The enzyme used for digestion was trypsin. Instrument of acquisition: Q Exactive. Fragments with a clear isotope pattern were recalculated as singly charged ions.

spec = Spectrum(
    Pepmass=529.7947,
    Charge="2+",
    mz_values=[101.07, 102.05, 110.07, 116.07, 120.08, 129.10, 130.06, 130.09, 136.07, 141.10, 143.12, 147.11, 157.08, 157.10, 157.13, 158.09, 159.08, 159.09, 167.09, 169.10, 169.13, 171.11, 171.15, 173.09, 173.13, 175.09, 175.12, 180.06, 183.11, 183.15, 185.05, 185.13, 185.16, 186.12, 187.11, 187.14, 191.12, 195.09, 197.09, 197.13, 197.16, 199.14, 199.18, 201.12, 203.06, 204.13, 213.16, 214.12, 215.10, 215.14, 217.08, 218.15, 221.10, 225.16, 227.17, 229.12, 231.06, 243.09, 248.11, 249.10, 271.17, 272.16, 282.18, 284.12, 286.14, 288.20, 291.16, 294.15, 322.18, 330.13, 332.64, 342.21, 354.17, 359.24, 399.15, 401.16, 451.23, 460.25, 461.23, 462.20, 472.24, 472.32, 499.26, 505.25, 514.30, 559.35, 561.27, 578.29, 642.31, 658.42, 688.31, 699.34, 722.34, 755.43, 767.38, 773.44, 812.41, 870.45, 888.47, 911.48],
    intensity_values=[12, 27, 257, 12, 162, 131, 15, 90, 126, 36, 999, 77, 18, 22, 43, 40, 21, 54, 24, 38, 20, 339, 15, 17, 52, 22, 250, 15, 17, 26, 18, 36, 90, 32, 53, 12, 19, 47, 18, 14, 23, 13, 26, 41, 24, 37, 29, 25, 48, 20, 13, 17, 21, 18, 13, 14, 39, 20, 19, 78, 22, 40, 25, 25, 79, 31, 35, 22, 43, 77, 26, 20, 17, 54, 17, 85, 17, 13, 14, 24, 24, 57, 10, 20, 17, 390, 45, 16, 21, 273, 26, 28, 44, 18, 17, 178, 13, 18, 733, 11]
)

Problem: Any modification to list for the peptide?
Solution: No modification to report.

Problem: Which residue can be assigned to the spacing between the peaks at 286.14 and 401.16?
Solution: A difference of 115.02 is observed; it matches aspartate (D), residue mass 115.03.

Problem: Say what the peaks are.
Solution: 175.12 [y(1) +R]; 288.20 [y(2) +I]; 359.24 [y(3) +A]; 472.32 [y(4) +L]; 559.35 [y(5) +S]; 658.42 [y(6) +V]; 773.44 [y(7) +D]; 888.47 [y(8) +D]; 171.11 [b(2) +AV]; 286.14 [b(3) +D]; 401.16 [b(4) +D]; 158.09 [y(1)-NH3]; 271.17 [y(2)-NH3]; 342.21 [y(3)-NH3]; 755.43 [y(7)-H2O]; 143.12 [a(2)]; 157.13 [LA-CO internal]; 169.10 [VS-H2O internal]; 173.13 [SL-CO internal]; 183.11 [SL-H2O internal]; 185.13 [LA internal]; 187.11 [VS internal]; 201.12 [SL internal]; 203.06 [DD-CO internal]; 215.10 [VD internal]; 231.06 [DD internal]; 272.16 [SLA internal]; 330.13 [VDD internal]

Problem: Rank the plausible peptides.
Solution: AVDDVSLAIR
P(correct): 0.99